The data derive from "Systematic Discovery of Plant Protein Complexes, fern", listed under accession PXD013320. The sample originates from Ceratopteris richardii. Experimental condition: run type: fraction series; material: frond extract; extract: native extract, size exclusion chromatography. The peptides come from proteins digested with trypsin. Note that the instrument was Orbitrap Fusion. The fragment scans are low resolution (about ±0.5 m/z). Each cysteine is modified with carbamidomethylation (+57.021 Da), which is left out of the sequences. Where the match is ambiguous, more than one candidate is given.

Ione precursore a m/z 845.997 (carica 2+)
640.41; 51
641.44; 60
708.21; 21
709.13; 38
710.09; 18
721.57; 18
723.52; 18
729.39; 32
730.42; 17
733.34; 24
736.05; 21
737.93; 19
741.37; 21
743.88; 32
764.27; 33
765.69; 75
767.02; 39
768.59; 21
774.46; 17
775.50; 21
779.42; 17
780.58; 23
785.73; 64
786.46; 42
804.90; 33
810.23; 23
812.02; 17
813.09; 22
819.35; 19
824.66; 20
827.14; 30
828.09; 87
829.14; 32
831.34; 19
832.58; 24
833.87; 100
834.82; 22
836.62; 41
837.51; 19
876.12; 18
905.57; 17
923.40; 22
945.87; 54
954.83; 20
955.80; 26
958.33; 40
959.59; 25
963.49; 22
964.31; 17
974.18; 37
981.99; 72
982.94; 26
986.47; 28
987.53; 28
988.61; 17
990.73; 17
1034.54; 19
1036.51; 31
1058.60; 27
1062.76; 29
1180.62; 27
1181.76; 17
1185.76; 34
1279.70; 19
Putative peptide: ANILVSGLHGLGVEIAK (90%)
Modified residues: none; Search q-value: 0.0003; Protein match: E1 ubiquitin-activating enzyme (KP509_01G093700, A0A8T2VIT2); Organism: Ceratopteris richardii; Residues the ladder does not order: A1-L4, S6-G7, L11-K17
Ions assigned: 640.41 [y13++]; 729.39 [y7]; 730.42 [y7 M+1]; 786.46 [y8]; 836.62 [p-H2O++]; 905.57 [b9]; 923.40 [y9]; 1036.51 [y10]; 1058.60 [b11-NH3]; 1180.62 [y12]; 1181.76 [y12 M+1]; 1279.70 [y13]